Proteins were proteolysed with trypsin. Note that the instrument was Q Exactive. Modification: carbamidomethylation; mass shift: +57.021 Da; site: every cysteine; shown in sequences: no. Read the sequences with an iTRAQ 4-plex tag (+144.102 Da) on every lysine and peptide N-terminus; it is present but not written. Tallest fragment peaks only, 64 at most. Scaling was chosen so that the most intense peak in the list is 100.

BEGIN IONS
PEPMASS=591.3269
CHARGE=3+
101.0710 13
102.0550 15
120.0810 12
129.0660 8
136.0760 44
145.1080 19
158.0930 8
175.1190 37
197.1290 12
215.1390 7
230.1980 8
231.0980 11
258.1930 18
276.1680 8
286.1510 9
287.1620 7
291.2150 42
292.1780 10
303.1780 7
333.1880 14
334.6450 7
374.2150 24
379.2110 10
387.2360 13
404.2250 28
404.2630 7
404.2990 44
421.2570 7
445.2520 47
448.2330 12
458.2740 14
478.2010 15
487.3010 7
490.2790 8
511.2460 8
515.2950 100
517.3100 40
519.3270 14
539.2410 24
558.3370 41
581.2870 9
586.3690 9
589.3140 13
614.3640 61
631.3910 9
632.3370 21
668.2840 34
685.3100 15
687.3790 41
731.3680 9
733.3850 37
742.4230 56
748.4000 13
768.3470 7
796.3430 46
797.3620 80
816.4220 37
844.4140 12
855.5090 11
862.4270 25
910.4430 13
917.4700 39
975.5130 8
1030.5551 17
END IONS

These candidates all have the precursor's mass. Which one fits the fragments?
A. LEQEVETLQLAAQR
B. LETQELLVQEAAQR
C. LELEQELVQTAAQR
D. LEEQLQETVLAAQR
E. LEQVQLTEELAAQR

E

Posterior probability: 99%
Identified fragments: 515.2950 is b3, 614.3640 is b4, 742.4230 is b5, 445.2520 is y4, 558.3370 is y5, 687.3790 is y6, 917.4700 is y8, 175.1190 is y1, 816.4220 is y7, 374.2150 is y3, 145.1080 is cleaved tag, 258.1930 is b1, 1030.5551 is y9, 102.0550 is immonium E, 101.0710 is immonium Q, 387.2360 is b2, 197.1290 is int. LT-H2O, 231.0980 is int. TE, 855.5090 is b6, 286.1510 is y2-NH3, 586.3690 is a4, 158.0930 is y1-NH3, 230.1980 is a1, 215.1390 is int. LT, 487.3010 is a3, 303.1780 is y2